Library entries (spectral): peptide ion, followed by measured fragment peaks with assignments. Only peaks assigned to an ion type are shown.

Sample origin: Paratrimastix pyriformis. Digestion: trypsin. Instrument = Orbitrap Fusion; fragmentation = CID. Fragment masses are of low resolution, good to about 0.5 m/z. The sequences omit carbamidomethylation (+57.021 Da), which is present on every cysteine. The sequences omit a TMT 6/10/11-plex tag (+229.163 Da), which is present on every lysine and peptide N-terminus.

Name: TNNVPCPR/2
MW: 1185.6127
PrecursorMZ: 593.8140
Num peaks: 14
255.18 26 y2-NH3
272.35 9 y2
331.35 7 b1
432.13 7 y3
512.31 20 y4-NH3
529.31 33 y4
559.40 37 b3
585.10 100 precursor-H2O^2+
628.31 15 y5
658.26 67 b4
839.29 7 y7-NH3
856.42 23 y7
915.38 33 b6
916.40 7 b6 isotope
How sure: almost certain

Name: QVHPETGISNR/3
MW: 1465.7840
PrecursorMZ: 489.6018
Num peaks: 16
175.18 3 y1
297.83 9 b3^2+
376.26 5 y3
410.76 23 b5^2+
428.54 28 y8-H2O^2+
437.41 100 y8^2+
461.32 4 b6^2+
483.70 24 precursor-H2O^3+
546.50 15 b8^2+ or y5
566.34 8 a3
594.33 71 b3
595.35 15 b3 isotope
647.35 37 y6
648.47 8 y6 isotope
776.37 6 y7
873.71 14 y8
How sure: almost certain

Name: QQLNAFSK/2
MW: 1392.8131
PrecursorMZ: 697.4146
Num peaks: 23
330.36 10 a1
358.31 27 b1
376.28 15 y1
458.35 7 a2
463.36 28 y2
486.33 37 b2
571.52 12 a3
599.34 25 b3
610.39 28 y3
681.42 32 y4
682.57 6 y4 isotope
685.52 6 a4
688.79 100 precursor-H2O^2+
713.46 27 b4
756.41 5 a5
778.37 4 y5-NH3
784.46 23 b5
795.53 49 y5
908.59 30 y6
909.74 4 y6 isotope
931.51 21 b6
1018.66 15 b7 or y7-H2O
1036.71 44 y7
How sure: almost certain

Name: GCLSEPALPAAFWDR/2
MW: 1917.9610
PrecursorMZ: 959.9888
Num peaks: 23
419.31 7 a2
447.34 12 b2
532.26 6 a3
560.23 9 b3
629.33 7 b4-H2O
647.17 18 b4
694.42 7 y5
748.42 16 a5 or y6-NH3
758.40 9 b5-H2O
776.34 74 b5
862.53 53 y7
944.43 32 b7
950.87 15 precursor-H2O^2+
975.30 8 y8
1029.59 15 y9-NH3 or a8
1057.62 58 b8
1143.69 100 y10
1144.59 12 y10 isotope
1272.80 14 y11
1359.71 21 y12
1443.80 8 b12
1472.85 8 y13
1744.95 23 b14
How sure: almost certain